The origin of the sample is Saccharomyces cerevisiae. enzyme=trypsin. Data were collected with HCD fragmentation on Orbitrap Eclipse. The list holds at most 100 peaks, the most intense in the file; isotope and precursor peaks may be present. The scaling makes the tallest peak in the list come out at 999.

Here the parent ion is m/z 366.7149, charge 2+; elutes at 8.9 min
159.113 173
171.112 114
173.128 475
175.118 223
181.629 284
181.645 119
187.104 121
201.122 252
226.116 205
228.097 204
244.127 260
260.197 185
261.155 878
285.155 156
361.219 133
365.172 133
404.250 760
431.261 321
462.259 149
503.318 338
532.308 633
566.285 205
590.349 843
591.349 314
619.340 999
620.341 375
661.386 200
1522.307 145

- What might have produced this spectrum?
  ISTGINK (very likely, 95%)

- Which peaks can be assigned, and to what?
  171.112 internal-GI, 173.128 a2, 201.122 b2, 244.127 y2-NH3, 261.155 y2, 285.155 internal-GIN, 431.261 y4, 532.308 y5, 619.340 y6, 620.341 y6 iso1

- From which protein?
  Arginine biosynthesis bifunctional protein ArgJ, mitochondrial (ARG7, Q04728), residues 148 to 154.